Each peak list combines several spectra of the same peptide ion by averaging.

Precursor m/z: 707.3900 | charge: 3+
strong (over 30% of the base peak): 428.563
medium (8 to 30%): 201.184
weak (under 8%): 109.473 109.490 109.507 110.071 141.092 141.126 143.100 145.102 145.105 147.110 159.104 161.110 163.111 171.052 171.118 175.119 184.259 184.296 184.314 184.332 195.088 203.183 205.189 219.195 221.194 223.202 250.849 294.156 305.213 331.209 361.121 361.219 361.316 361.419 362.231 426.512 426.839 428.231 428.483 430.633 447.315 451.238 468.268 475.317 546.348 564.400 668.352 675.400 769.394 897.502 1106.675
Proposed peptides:
1. (itraq8)-GLAEEDK(itraq8)TAEHGVR (0.99)
Monoisotopic mass: 2119.1483 Da
Residues whose order the peaks leave open: E5-K7, A9-E10, G12-V13
Marked peaks:
imm(H) 110.071
y_1+ 175.119
intact tag 305.213
y_3+ 331.209
b_1+ 362.231
a_2+ 447.315
y_4-NH3+ 451.238
y_4+ 468.268
b_2+ 475.317
b_3+ 546.348
y_6+ 668.352
b_4+ 675.400
y_7+ 769.394

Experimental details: The sample was sourced from Arabidopsis thaliana. The method of fragmentation was HCD.